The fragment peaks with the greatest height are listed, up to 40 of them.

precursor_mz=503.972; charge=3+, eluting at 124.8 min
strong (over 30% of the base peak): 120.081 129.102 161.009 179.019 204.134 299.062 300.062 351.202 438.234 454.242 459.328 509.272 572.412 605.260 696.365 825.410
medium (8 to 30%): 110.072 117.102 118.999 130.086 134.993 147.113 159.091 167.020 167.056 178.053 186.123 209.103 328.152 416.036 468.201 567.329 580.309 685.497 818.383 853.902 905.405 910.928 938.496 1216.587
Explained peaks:
- 129.102: y1-H2O
- 130.086: y1-NH3
- 147.113: y1
- 454.242: b4
- 459.328: y4
- 567.329: b5
- 572.412: y5
- 685.497: y6
- 696.365: b6
- 825.410: b7
- 938.496: b8
Assignment: ARPELEELLAKLK, probability 99%
Mods: none; Molecular formula: C68H120N18O20; Calculated mass: 1508.8926 Da; Backbone bonds with an ion: 7 of 12; Organism: Homo sapiens; Precursor neutral mass: 1508.894 Da; Residues whose order the peaks leave open: A1-E4, A10-L12
Further peaks fit a co-eluting peptide: VC[Carbamidomethyl]HAHPTLSEAFREANLAASFGK, 5+, precursor 503.45. Ions: y2 204.134, y3 351.202, y4 438.234, b4 468.201, y5 509.272, y6 580.309, b5 605.260

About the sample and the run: Species in the dataset: Homo sapiens and Mus musculus. Peptides were generated by digestion with trypsin. Instrument for these spectra: Q Exactive.